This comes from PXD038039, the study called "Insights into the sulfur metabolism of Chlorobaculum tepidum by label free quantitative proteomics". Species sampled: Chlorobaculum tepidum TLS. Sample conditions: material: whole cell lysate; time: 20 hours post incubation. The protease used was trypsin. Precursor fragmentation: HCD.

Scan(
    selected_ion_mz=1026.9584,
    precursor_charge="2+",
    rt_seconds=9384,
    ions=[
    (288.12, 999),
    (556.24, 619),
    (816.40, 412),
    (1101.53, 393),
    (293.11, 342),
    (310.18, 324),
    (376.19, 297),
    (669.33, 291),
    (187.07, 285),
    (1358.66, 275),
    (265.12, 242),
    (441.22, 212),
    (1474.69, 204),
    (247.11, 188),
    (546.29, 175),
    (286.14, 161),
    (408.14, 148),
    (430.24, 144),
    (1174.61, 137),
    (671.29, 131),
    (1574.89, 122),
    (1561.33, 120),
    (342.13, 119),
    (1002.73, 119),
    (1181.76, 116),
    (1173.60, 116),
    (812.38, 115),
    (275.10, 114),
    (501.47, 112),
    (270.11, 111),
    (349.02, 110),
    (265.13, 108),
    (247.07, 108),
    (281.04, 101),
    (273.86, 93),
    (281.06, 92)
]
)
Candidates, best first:
1. TGEYEDGSLGEVFIDMYK: 90%
Mods: none
Elemental formula: C91H133N19O33S
Calculated monoisotopic mass: 2051.9034 Da
Precursor mass error: -0.6 ppm
Share of listed intensity explained: 69%
Cleavages seen: 8 of 17
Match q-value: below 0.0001
Measured neutral mass: 2051.902 Da
Residues whose order the peaks leave open: T1-E3, Y4-D6, G7-L9, G10-V12, Y17-K18
Explained peaks:
  310.18 y(2)
  441.22 y(3)
  556.24 y(4)
  669.33 y(5)
  816.40 y(6)
  1101.53 y(9)
  1358.66 y(12)
  288.12 b(3)
  270.11 b(3)-18
  187.07 int. GE
  247.07 int. DM
  265.12 int. EY-28
  275.10 int. EY-18
  286.14 int. GEV
  293.11 int. EY
  376.19 int. EVF
  408.14 int. YED